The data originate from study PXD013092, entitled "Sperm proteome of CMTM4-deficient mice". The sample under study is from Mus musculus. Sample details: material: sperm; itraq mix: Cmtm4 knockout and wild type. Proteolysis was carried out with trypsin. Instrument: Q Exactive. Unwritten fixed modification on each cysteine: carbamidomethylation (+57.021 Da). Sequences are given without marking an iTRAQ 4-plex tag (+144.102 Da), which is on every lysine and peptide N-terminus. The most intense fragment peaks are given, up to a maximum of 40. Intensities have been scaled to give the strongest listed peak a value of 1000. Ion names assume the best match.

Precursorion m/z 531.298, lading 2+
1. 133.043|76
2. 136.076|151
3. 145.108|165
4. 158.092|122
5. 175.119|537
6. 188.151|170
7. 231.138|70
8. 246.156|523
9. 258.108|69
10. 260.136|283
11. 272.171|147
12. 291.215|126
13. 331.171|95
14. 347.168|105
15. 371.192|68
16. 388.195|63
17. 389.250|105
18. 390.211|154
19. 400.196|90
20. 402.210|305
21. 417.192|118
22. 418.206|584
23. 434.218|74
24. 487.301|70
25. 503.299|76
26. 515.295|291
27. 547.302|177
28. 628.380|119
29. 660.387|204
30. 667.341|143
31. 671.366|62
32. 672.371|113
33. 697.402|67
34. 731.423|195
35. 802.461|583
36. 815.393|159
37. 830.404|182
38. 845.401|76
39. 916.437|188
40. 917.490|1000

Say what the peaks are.
ion	m/z
imm. C(cam)	133.043
cleaved tag	145.108
y1-NH3+	158.092
y1+	175.119
b1+	260.136
b2+	331.171
b3+	402.210
y3-NH3+	417.192
y3+	434.218
a4+	487.301
b4+	515.295
y4+	547.302
b5+	628.380
y5+	660.387
y6+	731.423
y7+	802.461

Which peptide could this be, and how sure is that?
DAALLCVR
P(correct): 99%
Other contenders: none

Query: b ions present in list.
b1, b2, b3, b4 and b5.

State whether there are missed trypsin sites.
Zero missed sites.